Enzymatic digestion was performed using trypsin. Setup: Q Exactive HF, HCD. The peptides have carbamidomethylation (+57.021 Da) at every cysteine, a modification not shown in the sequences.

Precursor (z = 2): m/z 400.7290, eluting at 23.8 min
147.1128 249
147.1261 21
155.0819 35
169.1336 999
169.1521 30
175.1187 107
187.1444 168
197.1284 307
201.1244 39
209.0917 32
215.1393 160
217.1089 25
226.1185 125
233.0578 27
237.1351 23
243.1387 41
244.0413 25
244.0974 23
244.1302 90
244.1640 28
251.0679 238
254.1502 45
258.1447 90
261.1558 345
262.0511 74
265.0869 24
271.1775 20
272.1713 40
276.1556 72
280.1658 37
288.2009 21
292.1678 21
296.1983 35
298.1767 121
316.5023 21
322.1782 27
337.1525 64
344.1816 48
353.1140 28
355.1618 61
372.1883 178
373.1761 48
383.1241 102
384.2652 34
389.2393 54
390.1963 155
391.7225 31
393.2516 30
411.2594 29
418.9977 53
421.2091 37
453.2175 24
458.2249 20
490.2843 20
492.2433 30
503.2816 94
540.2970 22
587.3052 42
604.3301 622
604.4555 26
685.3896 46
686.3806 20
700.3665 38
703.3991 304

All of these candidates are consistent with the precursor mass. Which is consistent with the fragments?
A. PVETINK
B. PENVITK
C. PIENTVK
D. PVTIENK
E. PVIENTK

D, peptide PVTIENK. Matched b and y ions: 6 for A, 2 for B, 2 for C, 10 for D and 4 for E.

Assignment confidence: 99%
What each peak is: 147.1128 -> y1 +K | 261.1558 -> y2 +N | 390.1963 -> y3 +E | 503.2816 -> y4 +I | 604.3301 -> y5 +T | 703.3991 -> y6 +V | 197.1284 -> b2 +PV | 298.1767 -> b3 +T | 411.2594 -> b4 +I | 540.2970 -> b5 +E | 244.1302 -> y2-NH3 | 372.1883 -> y3-H2O | 373.1761 -> y3-NH3 | 243.1387 -> y4-H2O++ | 587.3052 -> y5-NH3 | 685.3896 -> y6-H2O | 280.1658 -> b3-H2O | 393.2516 -> b4-H2O | 169.1336 -> a2 | 391.7225 -> precursor-H2O++ | 187.1444 -> internal-TI-CO | 201.1244 -> internal-VT | 215.1393 -> internal-TI | 344.1816 -> internal-TIE | 458.2249 -> internal-TIEN